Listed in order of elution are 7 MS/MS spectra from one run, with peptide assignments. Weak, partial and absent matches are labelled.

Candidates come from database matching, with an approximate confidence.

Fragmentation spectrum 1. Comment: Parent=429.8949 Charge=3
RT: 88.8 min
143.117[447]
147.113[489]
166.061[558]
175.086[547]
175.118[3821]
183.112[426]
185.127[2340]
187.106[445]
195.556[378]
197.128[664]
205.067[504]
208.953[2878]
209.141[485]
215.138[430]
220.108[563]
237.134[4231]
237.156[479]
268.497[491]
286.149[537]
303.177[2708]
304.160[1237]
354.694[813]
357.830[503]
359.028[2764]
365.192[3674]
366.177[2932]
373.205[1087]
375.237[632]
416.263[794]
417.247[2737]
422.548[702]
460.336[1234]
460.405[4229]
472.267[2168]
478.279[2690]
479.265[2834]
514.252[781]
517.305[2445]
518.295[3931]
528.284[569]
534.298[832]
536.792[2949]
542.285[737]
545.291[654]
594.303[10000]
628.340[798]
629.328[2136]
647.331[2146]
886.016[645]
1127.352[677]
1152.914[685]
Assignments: 175.118 = y1 +R | 304.160 = y2 +Q[+0.9840] | 417.247 = y3 +I | 518.295 = y4 +T | 647.331 = y5 +E | 237.134 = b2 +VH | 365.192 = b3 +Q | 478.279 = b4 +L | 286.149 = y2-H2O | 629.328 = y5-H2O | 209.141 = a2
Top candidate: VHQLYETIQ[+0.9840]R (0.98)

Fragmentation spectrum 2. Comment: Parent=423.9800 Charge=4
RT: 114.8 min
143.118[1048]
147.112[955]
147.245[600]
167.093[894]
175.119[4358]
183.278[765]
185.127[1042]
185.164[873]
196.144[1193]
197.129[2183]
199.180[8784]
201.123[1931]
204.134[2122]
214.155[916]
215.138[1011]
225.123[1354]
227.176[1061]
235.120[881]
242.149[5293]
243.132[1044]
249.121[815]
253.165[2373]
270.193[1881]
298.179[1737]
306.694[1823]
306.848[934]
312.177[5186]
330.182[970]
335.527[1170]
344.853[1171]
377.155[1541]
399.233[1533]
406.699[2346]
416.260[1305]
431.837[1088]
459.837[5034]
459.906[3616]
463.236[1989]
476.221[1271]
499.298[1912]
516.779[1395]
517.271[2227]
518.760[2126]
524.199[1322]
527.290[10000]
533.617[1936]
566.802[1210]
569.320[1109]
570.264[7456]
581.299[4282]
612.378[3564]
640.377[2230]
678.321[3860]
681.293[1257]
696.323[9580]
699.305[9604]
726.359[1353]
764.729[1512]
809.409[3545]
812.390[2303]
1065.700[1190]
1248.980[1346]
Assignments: 175.119 = y1 +R | 312.177 = y2 +H | 570.264 = y4 +EQ[+0.9840] | 699.305 = y5 +E | 812.390 = y6 +L | 406.699 = y6 2+ | 463.236 = y7 2+ +L | 270.193 = b2 +LR | 399.233 = b3 +E | 527.290 = b4 +Q | 640.377 = b5 +L | 681.293 = y5-H2O | 518.760 = y8-NH3 2+ | 253.165 = b2-NH3 | 499.298 = a4 | 612.378 = a5
Top candidate: LREQLQLLEEQ[+0.9840]HR (0.99)

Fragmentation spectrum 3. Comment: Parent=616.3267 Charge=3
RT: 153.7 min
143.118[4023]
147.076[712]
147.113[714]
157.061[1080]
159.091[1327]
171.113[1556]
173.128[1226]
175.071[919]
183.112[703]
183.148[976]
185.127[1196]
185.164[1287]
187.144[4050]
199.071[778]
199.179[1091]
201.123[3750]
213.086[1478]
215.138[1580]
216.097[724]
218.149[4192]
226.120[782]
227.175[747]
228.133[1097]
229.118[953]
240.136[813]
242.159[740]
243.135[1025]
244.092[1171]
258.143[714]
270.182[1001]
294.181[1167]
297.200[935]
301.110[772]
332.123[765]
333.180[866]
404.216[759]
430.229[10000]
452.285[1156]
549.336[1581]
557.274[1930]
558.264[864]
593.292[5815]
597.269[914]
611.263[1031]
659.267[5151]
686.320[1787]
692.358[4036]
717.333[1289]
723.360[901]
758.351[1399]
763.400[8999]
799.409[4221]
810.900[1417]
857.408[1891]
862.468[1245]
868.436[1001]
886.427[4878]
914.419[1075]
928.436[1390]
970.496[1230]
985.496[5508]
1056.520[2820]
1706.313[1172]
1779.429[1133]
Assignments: 147.113 = y1 +K | 218.149 = y2 +A | 333.180 = y3 +N[+0.9840] | 430.229 = y4 +P | 593.292 = y5 +Y | 692.358 = y6 +V | 763.400 = y7 +A | 862.468 = y8 +V | 886.427 = b8 | 985.496 = b9 +V | 201.123 = y2-NH3 | 143.118 = internal VA-CO | 171.113 = internal VA | 213.086 = internal PN[+0.9840] | 270.182 = internal VVA | 659.267 = internal PPEGYD
Top candidate: VKPPEGYDVVAVYPN[+0.9840]AK (0.99)

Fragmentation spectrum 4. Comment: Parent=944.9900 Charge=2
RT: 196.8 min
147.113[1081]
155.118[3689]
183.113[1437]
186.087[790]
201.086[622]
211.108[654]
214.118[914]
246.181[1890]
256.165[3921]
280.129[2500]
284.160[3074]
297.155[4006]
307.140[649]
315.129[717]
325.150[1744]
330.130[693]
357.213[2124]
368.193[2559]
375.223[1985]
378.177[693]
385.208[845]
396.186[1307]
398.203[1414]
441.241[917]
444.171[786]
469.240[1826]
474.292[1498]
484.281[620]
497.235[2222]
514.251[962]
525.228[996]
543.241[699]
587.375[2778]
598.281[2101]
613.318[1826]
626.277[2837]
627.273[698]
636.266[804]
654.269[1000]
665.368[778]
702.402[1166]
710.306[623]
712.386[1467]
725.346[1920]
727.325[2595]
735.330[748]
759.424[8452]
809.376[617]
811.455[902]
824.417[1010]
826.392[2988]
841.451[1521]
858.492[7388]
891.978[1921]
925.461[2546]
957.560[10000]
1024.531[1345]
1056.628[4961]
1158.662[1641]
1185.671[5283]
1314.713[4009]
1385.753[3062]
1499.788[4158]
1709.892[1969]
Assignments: 147.113 = y1 +K | 246.181 = y2 +V | 375.223 = y3 +E | 474.292 = y4 +V | 587.375 = y5 +L | 702.402 = y6 +D | 759.424 = y7 +G | 858.492 = y8 +V | 957.560 = y9 +V | 1056.628 = y10 +V | 1185.671 = y11 +E | 1314.713 = y12 +E | 1385.753 = y13 +A | 1499.788 = y14 +N | 357.213 = y3-H2O | 186.087 = internal NA | 201.086 = internal AE | 256.165 = internal VVG | 315.129 = internal NAE | 330.130 = internal AEE | 385.208 = internal VGDL | 444.171 = internal NAEE
Top candidate: M[+15.9949]QINAEEVVVGDLVEVK with an M+1 precursor (0.80); [+42.0106]-M[+15.9949]SINAEEVVVGDLVEVK (0.10)
Another sequence also explains some of the peaks.

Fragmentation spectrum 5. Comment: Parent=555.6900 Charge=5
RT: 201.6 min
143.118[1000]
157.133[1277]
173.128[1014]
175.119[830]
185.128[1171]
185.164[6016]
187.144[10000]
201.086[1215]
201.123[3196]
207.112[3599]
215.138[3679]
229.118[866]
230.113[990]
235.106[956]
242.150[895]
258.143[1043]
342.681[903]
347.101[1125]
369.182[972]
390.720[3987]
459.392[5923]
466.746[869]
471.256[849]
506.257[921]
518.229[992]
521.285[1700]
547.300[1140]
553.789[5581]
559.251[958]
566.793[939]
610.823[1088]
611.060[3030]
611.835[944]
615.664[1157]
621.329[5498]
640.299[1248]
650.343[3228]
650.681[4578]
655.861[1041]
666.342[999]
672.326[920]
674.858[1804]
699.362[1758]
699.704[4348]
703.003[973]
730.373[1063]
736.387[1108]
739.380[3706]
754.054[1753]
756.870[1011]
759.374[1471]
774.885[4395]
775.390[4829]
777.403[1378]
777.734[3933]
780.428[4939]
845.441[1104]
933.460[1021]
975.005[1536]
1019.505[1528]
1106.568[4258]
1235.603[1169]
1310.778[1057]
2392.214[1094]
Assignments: 175.119 = y1 +R | 547.300 = y4 +LVC[+57.0215] | 342.681 = y5 2+ +H | 466.746 = y7 2+ +FT | 1019.505 = y8 +S | 566.793 = y9 2+ +L | 621.329 = y15 3+ | 975.005 = y16 2+ +S | 650.343 = y16 3+ | 699.362 = y17 3+ +F | 777.403 = y19 3+ +AY | 215.138 = b2 +TL | 187.144 = a2 | 650.681 = y16 3+ 13C | 777.734 = y19 3+ 13C
Top candidate: TLTQAYFSPERPLHLSFTHLVC[+57.0215]R with an M+1 precursor (0.85)

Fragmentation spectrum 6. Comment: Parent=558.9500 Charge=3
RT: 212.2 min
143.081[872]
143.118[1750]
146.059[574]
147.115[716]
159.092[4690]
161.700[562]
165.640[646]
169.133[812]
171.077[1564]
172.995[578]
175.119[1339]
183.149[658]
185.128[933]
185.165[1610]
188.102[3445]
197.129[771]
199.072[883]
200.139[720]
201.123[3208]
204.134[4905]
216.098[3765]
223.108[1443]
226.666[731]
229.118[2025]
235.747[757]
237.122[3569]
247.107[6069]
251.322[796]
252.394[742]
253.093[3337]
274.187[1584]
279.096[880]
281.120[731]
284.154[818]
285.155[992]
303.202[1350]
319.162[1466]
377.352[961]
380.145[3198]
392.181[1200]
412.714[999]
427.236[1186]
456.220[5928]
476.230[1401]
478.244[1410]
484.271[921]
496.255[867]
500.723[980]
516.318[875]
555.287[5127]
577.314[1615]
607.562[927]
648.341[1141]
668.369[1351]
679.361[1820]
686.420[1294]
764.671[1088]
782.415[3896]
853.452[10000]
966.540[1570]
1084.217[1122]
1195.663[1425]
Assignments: 147.115 = y1 +K | 204.134 = y2 +G | 319.162 = y3 +D | 456.220 = y4 +H | 555.287 = y5 +V | 668.369 = y6 +I | 782.415 = y7 +N | 853.452 = y8 +A | 427.236 = y8 2+ | 966.540 = y9 +I | 679.361 = y12 2+ +YDL | 199.072 = b2-H2O | 380.145 = internal TYD | 392.181 = internal YDL
Top candidate: N[+0.9840]TTYDLIANIVHDGK (0.65); NTTYDLIANIVHDGK with an M+1 precursor (0.30)
The 1 Da shift has two readings: isotope or deamidation.

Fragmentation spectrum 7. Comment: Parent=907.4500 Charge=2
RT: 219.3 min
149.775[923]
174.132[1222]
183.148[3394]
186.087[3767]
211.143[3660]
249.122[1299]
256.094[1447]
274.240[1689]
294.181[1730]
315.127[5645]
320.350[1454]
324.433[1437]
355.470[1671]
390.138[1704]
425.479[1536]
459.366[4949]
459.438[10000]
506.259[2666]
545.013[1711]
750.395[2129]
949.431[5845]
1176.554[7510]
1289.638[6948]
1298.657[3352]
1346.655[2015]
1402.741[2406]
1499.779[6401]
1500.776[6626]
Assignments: 294.181 = y2 +FK | 506.259 = y4 +PD | 949.431 = y8 | 1176.554 = y10 +NL | 1289.638 = y11 +I | 1402.741 = y12 +L | 1499.779 = y13 +P | 750.395 = y13 2+ | 186.087 = b2 +NA | 315.127 = b3 +E | 183.148 = internal PL-CO | 211.143 = internal PL | 1500.776 = y13 13C
Top candidate: NAEPLINLDVN[+0.9840]NPDFK (0.55); NAEPLINLDVNN[+0.9840]PDFK (0.40)
The site of the modification is ambiguous.

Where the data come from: Origin (species): Homo sapiens. The study develops improved snoRNA-based (47snoMEN) vectors for gene knock-down and protein replacement in human cells. SILAC proteomics compared the steady-state proteome of a stable U2OS GFP-SMN1 protein replacement line made with the 47snoMEN vector against the parental U2OS line, in three independent experiments with peptide fractionation. Conditions of this sample: strain: U2OS; material: whole cell lysate; method: SILAC (light vs heavy arginine), Q Exactive Top10 DDA. For digestion, trypsin was used. Fragmentation method: HCD.